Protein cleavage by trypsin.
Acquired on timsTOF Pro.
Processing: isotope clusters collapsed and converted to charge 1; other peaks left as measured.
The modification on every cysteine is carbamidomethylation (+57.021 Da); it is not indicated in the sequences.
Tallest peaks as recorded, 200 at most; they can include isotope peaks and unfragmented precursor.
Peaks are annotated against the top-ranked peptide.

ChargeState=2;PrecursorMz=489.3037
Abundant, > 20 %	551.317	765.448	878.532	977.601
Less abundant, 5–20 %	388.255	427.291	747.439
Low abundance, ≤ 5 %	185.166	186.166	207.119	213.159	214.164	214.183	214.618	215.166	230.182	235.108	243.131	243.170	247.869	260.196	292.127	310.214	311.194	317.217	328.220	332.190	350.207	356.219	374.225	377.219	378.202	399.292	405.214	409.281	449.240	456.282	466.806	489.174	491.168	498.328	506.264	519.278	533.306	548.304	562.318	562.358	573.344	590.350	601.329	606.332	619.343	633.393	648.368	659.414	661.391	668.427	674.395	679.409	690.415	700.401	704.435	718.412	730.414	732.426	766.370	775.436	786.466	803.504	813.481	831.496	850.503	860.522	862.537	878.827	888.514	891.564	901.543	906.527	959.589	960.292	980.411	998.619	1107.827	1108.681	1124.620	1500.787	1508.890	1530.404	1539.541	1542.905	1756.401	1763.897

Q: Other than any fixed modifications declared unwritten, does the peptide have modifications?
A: Yes. Reportable: hydroxyisobutyrylation on K3.

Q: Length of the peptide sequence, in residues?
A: Peptide length = 8 residues.

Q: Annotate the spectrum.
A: a2+ = 185.17; b2+ = 213.16; b2+ iso1 = 214.16; internal YA = 235.11; y2-NH3+ = 243.17; y2+ = 260.20; internal YAG = 292.13; y3+ = 317.22; internal LK[hydroxyisobutyryl] = 328.22; internal K[hydroxyisobutyryl]Y-CO = 350.21; internal K[hydroxyisobutyryl]Y = 378.20; y4+ = 388.26; a3+ = 399.29; internal YAGL = 405.21; b3-H2O+ = 409.28; b3+ = 427.29; internal K[hydroxyisobutyryl]YA = 449.24; y5+ = 551.32; internal LK[hydroxyisobutyryl]YA = 562.32; a4+ = 562.36; b4+ = 590.35; a5+ = 633.39; b5+ = 661.39; a6+ = 690.42; b6-H2O+ = 700.40; b6+ = 718.41; y6+ = 765.45; a7+ = 803.50; b7-H2O+ = 813.48; b7+ = 831.50; y7+ = 878.53; parent+ = 977.60

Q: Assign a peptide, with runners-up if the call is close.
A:
1) VLK[hydroxyisobutyryl]YAGLK: 90%

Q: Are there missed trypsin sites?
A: None.

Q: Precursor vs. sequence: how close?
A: The error is -2.9 ppm relative to the theoretical m/z of 489.3051.

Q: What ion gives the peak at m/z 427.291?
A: That's b3+ at m/z 427.291, in other words the first 3 residues (VLK), charge 1+.